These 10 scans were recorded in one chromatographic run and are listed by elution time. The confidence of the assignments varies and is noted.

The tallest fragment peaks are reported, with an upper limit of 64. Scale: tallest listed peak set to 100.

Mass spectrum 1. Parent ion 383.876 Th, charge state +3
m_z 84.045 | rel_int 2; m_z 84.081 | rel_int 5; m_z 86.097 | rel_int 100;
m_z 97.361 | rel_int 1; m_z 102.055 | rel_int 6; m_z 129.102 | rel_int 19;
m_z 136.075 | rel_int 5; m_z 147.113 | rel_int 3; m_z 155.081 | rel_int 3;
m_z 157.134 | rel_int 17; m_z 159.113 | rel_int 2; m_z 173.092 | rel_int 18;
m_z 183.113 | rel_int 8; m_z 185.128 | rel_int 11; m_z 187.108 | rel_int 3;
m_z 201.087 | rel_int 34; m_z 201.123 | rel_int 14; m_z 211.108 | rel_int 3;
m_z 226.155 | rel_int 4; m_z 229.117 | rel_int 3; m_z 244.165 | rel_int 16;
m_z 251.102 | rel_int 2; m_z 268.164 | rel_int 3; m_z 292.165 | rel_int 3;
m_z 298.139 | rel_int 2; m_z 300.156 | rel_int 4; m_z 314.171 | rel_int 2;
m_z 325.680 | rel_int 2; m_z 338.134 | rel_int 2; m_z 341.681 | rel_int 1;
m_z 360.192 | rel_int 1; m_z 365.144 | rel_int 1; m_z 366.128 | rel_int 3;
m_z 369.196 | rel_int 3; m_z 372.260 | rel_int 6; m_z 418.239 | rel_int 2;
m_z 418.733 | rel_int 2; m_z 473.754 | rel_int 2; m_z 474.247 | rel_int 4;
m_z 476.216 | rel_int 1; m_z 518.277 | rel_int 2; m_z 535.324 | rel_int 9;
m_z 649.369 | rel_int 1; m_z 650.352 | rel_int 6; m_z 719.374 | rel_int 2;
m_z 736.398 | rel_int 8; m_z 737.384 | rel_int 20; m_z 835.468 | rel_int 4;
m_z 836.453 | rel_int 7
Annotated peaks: 84.045 -> imm(E-H2O), 84.081 -> imm(K-NH3), 86.097 -> imm(L/I), 102.055 -> imm(E), 129.102 -> y1-H2O, 136.075 -> imm(Y), 147.113 -> y1, 157.134 -> a2, 159.113 -> internal-VS-CO, 173.092 -> internal-AE-CO, 185.128 -> b2, 187.108 -> internal-VS, 201.087 -> internal-AE, 201.123 -> internal-EV-CO, 211.108 -> internal-EV-H2O, 226.155 -> y2-H2O, 229.117 -> internal-EV, 244.165 -> y2, 268.164 -> y4^2+, 292.165 -> internal-YK, 300.156 -> internal-AEV, 314.171 -> b3, 325.680 -> y5^2+, 360.192 -> y6-H2O^2+, 366.128 -> internal-SN(+0.98)Y, 369.196 -> y6^2+, 372.260 -> y3, 418.733 -> y7^2+, 474.247 -> y8-H2O^2+, 535.324 -> y4, 650.352 -> y5, 719.374 -> y6-H2O, 737.384 -> y6, 836.453 -> y7
Best match: IAEVSN(+0.98)YKPK
Certainty: firm, 99%
Alternatives: none close

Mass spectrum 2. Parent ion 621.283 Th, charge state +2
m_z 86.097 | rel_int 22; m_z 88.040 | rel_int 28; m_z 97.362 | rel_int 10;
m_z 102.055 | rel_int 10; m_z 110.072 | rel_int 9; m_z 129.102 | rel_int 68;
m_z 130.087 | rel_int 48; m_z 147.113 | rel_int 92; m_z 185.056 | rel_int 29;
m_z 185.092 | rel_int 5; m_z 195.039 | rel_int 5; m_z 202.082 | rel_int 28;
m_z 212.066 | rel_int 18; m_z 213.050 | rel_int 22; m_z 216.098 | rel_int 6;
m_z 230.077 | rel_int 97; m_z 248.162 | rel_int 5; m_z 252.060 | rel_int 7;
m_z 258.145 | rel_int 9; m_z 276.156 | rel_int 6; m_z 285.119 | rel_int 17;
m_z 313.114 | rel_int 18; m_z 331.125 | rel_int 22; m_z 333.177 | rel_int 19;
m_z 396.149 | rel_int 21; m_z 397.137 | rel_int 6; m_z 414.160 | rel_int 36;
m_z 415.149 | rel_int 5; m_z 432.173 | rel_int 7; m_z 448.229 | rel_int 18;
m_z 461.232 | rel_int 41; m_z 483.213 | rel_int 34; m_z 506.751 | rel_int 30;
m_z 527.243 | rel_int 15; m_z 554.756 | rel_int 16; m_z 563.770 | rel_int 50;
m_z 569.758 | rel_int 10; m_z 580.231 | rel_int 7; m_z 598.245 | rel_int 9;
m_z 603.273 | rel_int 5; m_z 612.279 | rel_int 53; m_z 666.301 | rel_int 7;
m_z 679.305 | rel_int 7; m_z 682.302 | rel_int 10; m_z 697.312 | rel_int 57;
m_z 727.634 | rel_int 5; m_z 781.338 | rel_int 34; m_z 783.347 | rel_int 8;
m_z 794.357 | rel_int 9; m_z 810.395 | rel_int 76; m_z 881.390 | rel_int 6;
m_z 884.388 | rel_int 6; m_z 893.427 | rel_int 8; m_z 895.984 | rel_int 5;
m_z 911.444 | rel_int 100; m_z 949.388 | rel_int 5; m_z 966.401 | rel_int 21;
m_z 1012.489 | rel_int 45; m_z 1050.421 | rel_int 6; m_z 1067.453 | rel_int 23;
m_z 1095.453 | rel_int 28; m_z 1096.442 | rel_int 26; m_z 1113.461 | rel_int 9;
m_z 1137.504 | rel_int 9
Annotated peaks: 86.097 -> imm(L/I), 88.040 -> a1, 102.055 -> imm(E), 129.102 -> y1-H2O, 130.087 -> y1-NH3, 147.113 -> y1, 195.039 -> internal-D(+21.98)G, 202.082 -> a2, 212.066 -> b2-H2O, 213.050 -> b2-NH3, 216.098 -> internal-NT, 230.077 -> b2, 258.145 -> y2-H2O, 276.156 -> y2, 313.114 -> b3-H2O, 331.125 -> b3, 333.177 -> y3, 414.160 -> b4-H2O, 415.149 -> b4-NH3, 432.173 -> b4, 461.232 -> y5, 506.751 -> y10^2+, 527.243 -> b5-H2O, 554.756 -> y11-H2O^2+, 563.770 -> y11^2+, 580.231 -> y6-H2O, 598.245 -> y6, 612.279 -> parent-H2O^2+, 679.305 -> y7-H2O, 697.312 -> y7, 781.338 -> b7, 810.395 -> y8, 893.427 -> y9-H2O, 911.444 -> y9, 949.388 -> b10-NH3, 966.401 -> b10, 1012.489 -> y10, 1095.453 -> b11
Best match: DNTTIVDGAGEK + a sodium ion in place of a proton (+21.982 Da) (site open)
Certainty: good, 90%
Alternatives: none close

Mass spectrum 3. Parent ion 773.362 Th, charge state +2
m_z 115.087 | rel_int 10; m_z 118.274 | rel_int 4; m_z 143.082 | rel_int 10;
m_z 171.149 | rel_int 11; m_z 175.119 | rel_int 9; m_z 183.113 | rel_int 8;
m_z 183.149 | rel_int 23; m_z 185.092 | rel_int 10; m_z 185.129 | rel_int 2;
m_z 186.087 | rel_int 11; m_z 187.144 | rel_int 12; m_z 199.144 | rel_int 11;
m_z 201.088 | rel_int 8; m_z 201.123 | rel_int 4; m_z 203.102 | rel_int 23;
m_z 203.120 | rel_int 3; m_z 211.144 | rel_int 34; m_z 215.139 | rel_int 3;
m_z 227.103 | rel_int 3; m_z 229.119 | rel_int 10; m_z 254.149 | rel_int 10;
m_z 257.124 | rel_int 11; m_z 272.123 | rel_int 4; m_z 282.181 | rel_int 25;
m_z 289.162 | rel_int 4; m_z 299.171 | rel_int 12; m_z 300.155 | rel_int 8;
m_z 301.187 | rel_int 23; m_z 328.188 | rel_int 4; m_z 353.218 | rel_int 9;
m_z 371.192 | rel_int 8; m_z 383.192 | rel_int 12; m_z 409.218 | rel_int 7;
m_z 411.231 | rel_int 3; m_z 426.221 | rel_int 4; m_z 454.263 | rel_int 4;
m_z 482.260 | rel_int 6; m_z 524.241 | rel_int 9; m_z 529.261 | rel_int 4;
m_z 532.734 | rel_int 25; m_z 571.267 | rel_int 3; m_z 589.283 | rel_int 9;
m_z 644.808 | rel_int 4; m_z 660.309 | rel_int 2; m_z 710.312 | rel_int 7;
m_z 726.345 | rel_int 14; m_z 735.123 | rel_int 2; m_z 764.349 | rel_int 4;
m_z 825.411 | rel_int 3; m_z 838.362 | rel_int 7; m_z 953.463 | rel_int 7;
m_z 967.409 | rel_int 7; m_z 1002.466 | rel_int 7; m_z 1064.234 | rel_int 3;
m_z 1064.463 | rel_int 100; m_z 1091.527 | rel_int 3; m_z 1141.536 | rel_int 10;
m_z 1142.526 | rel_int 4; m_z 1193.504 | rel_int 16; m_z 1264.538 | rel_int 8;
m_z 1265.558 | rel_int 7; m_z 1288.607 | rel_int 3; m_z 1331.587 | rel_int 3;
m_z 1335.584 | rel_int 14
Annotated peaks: 175.119 -> y1, 186.087 -> b2, 257.124 -> b3, 289.162 -> y2, 426.221 -> y3, 571.267 -> y9^2+, 589.283 -> y4, 644.808 -> y10^2+, 726.345 -> y5, 764.349 -> parent-NH3^2+, 825.411 -> y6, 953.463 -> y7, 1141.536 -> y9, 1288.607 -> y10
Best match: ANAFGMQVHYHNR isolated at M+1
Certainty: good, 90%
Alternatives: none close

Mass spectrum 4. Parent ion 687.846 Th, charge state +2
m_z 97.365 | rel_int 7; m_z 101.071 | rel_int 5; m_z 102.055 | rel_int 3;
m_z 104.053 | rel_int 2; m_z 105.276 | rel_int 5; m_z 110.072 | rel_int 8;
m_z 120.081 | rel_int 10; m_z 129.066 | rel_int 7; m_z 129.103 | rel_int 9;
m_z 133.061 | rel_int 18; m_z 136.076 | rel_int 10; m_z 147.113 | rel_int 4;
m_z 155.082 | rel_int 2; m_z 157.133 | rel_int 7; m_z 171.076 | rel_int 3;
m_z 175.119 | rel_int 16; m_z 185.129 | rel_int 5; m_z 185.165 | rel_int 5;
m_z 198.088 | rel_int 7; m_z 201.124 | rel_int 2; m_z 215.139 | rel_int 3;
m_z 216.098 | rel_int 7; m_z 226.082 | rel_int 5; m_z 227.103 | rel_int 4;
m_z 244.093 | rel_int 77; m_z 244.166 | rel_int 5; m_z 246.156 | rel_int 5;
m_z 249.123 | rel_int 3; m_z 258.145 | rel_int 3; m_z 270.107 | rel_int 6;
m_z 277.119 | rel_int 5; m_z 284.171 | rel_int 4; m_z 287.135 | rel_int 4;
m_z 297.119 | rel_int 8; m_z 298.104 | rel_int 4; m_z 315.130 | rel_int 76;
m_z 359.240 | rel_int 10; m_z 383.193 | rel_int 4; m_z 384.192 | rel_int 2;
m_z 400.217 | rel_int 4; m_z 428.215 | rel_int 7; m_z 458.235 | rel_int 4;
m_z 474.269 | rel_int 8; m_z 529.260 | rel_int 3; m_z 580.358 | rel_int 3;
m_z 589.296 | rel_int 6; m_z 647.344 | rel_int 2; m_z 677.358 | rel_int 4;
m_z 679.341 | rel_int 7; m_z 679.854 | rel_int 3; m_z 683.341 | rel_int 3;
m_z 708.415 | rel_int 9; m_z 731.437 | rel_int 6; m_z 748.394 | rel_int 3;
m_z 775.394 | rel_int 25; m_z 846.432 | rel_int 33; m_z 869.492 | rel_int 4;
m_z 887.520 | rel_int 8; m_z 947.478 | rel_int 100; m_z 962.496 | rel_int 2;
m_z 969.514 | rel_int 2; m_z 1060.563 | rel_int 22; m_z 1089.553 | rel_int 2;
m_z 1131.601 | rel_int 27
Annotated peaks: 101.071 -> imm(Q), 157.133 -> internal-AI-CO, 175.119 -> y1, 185.129 -> internal-AI, 215.139 -> internal-IT, 216.098 -> a2, 226.082 -> b2-H2O, 244.093 -> b2, 258.145 -> internal-ASV, 287.135 -> a3, 297.119 -> b3-H2O, 298.104 -> b3-NH3, 315.130 -> b3, 359.240 -> y3, 400.217 -> a4, 428.215 -> b4, 474.269 -> y4, 529.260 -> b5, 589.296 -> y5, 775.394 -> y7, 846.432 -> y8, 947.478 -> y9, 1060.563 -> y10, 1131.601 -> y11
Best match: N(+0.98)QAITASVDDALR
Certainty: good, 90%
Alternatives: NQ(+0.98)AITASVDDALR [speculative, 5%]
These differ only in where the modification sits.

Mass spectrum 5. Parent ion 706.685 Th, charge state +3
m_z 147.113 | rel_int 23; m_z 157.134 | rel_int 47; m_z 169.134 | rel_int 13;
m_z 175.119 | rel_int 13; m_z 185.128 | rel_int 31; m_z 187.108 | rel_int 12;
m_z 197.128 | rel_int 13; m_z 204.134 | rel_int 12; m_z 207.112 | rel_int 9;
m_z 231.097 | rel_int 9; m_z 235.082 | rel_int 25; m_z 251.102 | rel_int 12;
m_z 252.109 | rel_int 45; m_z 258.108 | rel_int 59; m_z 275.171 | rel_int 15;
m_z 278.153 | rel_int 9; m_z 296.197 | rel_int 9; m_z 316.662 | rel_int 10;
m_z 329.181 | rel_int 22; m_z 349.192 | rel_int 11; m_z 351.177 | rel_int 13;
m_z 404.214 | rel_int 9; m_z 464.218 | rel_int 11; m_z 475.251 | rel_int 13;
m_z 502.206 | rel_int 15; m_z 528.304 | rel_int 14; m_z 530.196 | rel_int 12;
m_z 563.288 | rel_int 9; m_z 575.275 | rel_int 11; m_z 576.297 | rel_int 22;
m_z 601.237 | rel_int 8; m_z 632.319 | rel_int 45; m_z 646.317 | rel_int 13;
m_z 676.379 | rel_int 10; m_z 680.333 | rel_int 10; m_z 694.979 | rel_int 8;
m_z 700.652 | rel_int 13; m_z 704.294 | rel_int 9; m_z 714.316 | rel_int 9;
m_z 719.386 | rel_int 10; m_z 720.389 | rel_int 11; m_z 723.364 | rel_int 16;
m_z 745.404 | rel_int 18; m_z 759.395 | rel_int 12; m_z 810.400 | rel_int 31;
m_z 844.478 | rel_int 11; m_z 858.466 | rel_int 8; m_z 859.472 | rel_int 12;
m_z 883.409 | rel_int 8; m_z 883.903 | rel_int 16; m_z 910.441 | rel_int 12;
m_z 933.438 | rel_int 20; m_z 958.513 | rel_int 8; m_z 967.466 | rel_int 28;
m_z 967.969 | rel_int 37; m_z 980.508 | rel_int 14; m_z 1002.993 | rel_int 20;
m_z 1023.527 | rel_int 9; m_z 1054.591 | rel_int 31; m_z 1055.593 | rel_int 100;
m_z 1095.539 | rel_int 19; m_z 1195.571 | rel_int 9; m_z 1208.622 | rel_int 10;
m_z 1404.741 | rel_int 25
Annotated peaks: 147.113 -> y1, 157.134 -> a2, 185.128 -> b2, 187.108 -> y2-NH3, 204.134 -> y2, 258.108 -> internal-EAG, 275.171 -> y3, 404.214 -> y4, 475.251 -> y5, 530.196 -> internal-YDNH, 576.297 -> y6, 646.317 -> b12-NH3^2+, 714.316 -> b6, 723.364 -> y7, 810.400 -> y8, 910.441 -> b8, 967.466 -> y18^2+, 967.969 -> y18^2+ M+1, 980.508 -> y10, 1002.993 -> y19^2+, 1023.527 -> b9, 1095.539 -> y11, 1195.571 -> b11, 1208.622 -> y12, 1404.741 -> y14
Best match: LAYDNHPVLN(+0.98)GLSFTAEAGK
Certainty: firm, 99%
Alternatives: none close

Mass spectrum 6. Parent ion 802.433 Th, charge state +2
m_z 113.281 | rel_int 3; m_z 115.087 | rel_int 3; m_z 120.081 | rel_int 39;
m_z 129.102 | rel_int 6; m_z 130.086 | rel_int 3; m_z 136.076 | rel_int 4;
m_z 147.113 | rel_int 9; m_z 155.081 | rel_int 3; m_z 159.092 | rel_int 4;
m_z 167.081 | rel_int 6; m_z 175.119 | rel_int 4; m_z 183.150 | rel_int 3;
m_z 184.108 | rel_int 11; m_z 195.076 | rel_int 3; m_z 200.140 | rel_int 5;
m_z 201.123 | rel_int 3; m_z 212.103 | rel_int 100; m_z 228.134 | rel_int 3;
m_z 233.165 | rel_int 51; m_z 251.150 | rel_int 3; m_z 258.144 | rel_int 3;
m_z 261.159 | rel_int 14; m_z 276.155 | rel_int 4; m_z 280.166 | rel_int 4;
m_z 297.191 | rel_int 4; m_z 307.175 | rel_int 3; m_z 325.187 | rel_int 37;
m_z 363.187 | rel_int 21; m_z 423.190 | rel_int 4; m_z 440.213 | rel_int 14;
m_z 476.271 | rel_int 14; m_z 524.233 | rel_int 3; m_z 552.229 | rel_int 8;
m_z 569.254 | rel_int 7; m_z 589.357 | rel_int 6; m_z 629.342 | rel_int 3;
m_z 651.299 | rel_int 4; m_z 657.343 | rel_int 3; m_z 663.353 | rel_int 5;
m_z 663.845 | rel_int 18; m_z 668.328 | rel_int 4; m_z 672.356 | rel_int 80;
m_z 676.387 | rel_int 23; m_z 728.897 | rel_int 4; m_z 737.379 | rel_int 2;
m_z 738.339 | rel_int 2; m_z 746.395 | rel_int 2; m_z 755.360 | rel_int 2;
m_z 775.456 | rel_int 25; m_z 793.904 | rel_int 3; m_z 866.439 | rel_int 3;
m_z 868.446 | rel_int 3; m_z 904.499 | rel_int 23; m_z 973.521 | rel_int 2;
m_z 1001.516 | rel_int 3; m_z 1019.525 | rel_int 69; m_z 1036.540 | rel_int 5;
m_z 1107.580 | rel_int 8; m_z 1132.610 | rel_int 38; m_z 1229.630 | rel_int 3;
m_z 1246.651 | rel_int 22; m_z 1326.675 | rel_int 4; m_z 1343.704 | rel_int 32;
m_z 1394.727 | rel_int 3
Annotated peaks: 120.081 -> imm(F), 129.102 -> y1-H2O, 130.086 -> y1-NH3, 147.113 -> y1, 184.108 -> internal-PN-CO, 200.140 -> internal-NL-CO, 201.123 -> internal-SL, 212.103 -> internal-PN, 228.134 -> internal-NL, 233.165 -> a2, 258.144 -> y2-H2O, 261.159 -> b2, 276.155 -> y2, 325.187 -> internal-LPN, 363.187 -> y3, 440.213 -> internal-PNLN(+0.98), 476.271 -> y4, 569.254 -> internal-PNLN(+0.98)E, 589.357 -> y5, 663.353 -> y12-H2O^2+, 663.845 -> y12-NH3^2+, 668.328 -> internal-PNLN(+0.98)EV, 672.356 -> y12^2+, 676.387 -> y6, 728.897 -> y13^2+, 775.456 -> y7, 904.499 -> y8, 1001.516 -> y9-H2O, 1019.525 -> y9, 1132.610 -> y10, 1229.630 -> y11-NH3, 1246.651 -> y11, 1326.675 -> y12-NH3, 1343.704 -> y12
Best match: FLPNLN(+0.98)EVSLLSEK
Certainty: firm, 99%
Alternatives: none close

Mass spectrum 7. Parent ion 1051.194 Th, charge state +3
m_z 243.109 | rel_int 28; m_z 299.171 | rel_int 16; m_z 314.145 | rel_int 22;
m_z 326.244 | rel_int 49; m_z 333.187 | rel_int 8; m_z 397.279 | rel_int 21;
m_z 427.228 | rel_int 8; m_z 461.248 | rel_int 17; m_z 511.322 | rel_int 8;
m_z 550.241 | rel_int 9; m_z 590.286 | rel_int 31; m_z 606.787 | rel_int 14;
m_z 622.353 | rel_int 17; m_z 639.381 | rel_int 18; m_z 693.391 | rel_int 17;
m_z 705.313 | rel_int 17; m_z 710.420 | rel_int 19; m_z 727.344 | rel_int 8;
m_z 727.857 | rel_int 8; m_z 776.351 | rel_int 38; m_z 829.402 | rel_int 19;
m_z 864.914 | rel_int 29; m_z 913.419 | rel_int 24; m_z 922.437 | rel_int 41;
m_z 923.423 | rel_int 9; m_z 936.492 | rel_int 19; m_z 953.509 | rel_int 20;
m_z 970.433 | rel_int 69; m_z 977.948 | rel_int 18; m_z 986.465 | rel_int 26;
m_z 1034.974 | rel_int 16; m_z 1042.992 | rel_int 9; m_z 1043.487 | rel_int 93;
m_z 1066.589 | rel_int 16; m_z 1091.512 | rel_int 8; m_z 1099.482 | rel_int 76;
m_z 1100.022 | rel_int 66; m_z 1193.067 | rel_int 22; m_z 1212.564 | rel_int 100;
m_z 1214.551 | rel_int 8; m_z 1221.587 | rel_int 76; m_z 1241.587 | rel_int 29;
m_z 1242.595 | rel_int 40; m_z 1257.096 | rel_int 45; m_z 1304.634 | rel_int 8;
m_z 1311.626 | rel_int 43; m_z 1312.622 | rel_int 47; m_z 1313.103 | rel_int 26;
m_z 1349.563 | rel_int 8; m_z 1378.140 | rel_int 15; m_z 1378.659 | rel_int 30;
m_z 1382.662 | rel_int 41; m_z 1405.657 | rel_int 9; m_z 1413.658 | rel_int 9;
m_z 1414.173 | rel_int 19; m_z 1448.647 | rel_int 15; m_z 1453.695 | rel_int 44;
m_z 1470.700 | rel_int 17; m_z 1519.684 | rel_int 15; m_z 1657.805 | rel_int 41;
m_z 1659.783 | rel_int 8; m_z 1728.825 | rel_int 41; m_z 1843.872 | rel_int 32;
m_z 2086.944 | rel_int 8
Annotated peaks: 243.109 -> internal-NQ, 299.171 -> internal-LAN, 314.145 -> internal-ANQ, 326.244 -> b3, 333.187 -> y3, 397.279 -> b4, 427.228 -> internal-LANQ, 461.248 -> y4, 511.322 -> b5, 550.241 -> y10^2+, 590.286 -> y5, 606.787 -> y11^2+, 622.353 -> b6-NH3, 639.381 -> b6, 693.391 -> b7-NH3, 705.313 -> y6, 710.420 -> b7, 727.344 -> y14^2+, 776.351 -> y7, 829.402 -> y16^2+, 864.914 -> y17^2+, 913.419 -> y8, 922.437 -> y18^2+, 936.492 -> b9-NH3, 953.509 -> b9, 970.433 -> y9, 977.948 -> y19-NH3^2+, 986.465 -> y19^2+, 1034.974 -> y20-NH3^2+, 1043.487 -> y20^2+, 1066.589 -> b10, 1091.512 -> y21-NH3^2+, 1099.482 -> y10, 1100.022 -> y21^2+, 1193.067 -> y22^2+, 1212.564 -> y11, 1221.587 -> y23^2+, 1257.096 -> y24^2+, 1311.626 -> y12, 1312.622 -> y25-NH3^2+, 1378.140 -> y26^2+, 1382.662 -> y13, 1413.658 -> y27^2+, 1453.695 -> y14, 1657.805 -> y16, 1728.825 -> y17, 1843.872 -> y18
Best match: VILANQAGWLNQN(+0.98)AGFAAVIEGHADEQGTR
Certainty: firm, 98%
Alternatives: none close

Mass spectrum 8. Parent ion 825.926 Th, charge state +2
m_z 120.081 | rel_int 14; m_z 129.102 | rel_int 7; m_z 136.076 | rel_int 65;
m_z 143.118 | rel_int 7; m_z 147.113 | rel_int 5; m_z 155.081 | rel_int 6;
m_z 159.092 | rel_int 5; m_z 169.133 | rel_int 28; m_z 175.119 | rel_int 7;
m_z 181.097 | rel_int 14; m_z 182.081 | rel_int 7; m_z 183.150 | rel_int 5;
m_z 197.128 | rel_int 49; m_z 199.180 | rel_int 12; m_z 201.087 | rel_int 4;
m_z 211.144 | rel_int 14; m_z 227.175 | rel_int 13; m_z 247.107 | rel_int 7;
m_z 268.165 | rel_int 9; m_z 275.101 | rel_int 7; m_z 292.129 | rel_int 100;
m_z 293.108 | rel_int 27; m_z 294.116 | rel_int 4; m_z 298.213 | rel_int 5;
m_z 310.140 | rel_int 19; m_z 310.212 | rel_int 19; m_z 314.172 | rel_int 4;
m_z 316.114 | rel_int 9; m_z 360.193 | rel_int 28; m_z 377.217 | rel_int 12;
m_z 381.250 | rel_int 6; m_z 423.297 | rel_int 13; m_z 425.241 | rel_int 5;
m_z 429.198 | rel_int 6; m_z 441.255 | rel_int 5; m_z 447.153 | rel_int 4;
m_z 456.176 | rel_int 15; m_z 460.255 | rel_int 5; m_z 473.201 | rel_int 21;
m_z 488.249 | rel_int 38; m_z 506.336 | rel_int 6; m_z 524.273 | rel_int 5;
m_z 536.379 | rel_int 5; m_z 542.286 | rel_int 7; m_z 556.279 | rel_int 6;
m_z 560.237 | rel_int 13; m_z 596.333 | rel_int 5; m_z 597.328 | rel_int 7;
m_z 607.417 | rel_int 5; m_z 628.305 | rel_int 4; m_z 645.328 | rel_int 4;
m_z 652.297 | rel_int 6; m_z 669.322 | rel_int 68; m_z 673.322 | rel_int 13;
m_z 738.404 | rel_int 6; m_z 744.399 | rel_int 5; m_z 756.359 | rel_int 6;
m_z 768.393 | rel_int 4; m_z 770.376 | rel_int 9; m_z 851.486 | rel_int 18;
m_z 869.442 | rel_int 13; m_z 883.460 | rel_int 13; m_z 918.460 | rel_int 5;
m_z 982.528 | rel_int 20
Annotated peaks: 136.076 -> imm(Y), 182.081 -> y1, 199.180 -> a2, 227.175 -> b2, 292.129 -> y2-H2O, 298.213 -> b3, 310.140 -> y2, 310.212 -> internal-PLV, 314.172 -> internal-LAE, 316.114 -> internal-AED, 360.193 -> internal-PVY, 429.198 -> internal-LAED, 441.255 -> internal-MPLV, 447.153 -> internal-AEDM, 456.176 -> y3-NH3, 473.201 -> y3, 488.249 -> internal-PVYQ, 506.336 -> internal-PLVPV, 524.273 -> b5-H2O, 542.286 -> b5, 645.328 -> a6, 652.297 -> y5-NH3, 669.322 -> y5, 673.322 -> b6, 768.393 -> y6, 770.376 -> b7, 883.460 -> b8, 982.528 -> b9
Best match: ILAEDMPLVPVYQY
Certainty: firm, 99%
Alternatives: none close

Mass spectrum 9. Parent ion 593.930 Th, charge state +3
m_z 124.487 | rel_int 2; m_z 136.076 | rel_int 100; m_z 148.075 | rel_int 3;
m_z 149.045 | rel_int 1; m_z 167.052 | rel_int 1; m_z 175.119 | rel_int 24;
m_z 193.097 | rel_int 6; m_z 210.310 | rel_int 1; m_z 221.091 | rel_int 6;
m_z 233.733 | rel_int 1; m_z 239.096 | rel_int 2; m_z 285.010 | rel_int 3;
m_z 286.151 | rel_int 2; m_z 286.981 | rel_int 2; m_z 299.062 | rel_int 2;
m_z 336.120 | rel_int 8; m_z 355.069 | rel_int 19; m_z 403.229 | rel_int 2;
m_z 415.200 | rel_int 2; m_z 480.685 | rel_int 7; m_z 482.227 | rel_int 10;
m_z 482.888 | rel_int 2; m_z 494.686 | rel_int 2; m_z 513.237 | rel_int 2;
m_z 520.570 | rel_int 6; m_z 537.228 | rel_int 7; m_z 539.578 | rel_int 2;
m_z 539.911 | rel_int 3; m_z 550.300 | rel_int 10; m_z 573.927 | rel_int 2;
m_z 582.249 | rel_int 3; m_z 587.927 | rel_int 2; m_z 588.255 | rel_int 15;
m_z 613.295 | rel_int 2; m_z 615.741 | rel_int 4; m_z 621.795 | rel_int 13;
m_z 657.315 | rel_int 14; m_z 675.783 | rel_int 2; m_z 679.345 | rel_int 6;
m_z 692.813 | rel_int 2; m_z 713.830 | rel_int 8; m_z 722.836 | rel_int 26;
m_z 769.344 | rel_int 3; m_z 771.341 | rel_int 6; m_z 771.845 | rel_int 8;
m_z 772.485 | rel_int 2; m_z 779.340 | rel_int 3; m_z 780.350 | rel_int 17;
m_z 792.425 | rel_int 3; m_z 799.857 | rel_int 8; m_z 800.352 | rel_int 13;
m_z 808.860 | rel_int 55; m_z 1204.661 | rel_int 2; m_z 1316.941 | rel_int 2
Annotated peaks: no assignments
Best match: not identified

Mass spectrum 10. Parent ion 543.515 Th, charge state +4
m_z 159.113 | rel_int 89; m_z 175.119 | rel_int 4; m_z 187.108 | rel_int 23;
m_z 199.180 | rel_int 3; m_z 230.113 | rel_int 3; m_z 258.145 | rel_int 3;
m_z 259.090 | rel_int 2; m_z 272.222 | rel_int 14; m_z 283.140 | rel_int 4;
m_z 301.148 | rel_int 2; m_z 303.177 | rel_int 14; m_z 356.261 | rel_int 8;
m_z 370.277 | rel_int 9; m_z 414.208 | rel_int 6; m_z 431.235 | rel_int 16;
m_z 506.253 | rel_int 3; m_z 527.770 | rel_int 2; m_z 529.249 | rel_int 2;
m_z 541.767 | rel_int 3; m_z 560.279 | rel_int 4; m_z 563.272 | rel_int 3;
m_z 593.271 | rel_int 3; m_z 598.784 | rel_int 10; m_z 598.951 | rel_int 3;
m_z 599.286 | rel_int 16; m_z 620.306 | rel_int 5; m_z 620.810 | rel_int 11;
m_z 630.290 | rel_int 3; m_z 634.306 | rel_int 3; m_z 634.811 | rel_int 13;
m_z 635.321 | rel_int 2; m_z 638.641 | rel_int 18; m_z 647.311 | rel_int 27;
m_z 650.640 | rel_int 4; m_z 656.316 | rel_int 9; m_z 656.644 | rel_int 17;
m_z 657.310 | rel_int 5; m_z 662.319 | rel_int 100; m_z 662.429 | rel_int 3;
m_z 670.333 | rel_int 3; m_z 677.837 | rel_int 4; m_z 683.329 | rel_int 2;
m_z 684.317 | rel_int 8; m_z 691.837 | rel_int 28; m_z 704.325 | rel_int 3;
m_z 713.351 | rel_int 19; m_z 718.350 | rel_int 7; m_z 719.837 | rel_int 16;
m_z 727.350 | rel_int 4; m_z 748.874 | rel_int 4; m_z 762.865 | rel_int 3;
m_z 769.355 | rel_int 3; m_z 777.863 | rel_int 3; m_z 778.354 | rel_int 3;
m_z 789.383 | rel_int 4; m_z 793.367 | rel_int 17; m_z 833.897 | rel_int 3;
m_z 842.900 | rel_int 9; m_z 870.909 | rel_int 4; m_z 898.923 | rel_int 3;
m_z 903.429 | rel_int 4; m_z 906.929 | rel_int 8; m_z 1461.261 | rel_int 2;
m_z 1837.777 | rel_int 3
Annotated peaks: 159.113 -> a2, 175.119 -> y1, 187.108 -> b2, 230.113 -> internal-TQ, 258.145 -> b3, 283.140 -> internal-ATQ-H2O, 301.148 -> internal-ATQ, 303.177 -> y3, 414.208 -> y4-NH3, 431.235 -> y4, 560.279 -> y5, 630.290 -> y6-NH3, 647.311 -> y6, 684.317 -> y13^2+, 718.350 -> y7, 719.837 -> y14^2+, 789.383 -> y8, 793.367 -> y15^2+, 833.897 -> y16-H2O^2+, 842.900 -> y16^2+, 903.429 -> y9, 906.929 -> y17^2+
Best match: SVATQVFAALLENAASEQGAR and a calcium ion in place of two protons (+37.947 Da), position not fixed by the fragments
Certainty: good, 90%
Alternatives: none close

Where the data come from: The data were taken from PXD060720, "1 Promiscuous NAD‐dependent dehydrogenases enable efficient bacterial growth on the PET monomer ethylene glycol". This sample is of Paracoccus denitrificans SD1 origin. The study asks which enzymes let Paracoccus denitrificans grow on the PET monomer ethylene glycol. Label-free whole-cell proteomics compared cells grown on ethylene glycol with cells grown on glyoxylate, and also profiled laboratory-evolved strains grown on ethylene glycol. Recorded for this sample: material: cells. The protease here was trypsin. Fragmentation was carried out by HCD, with Orbitrap Exploris 480 as the instrument.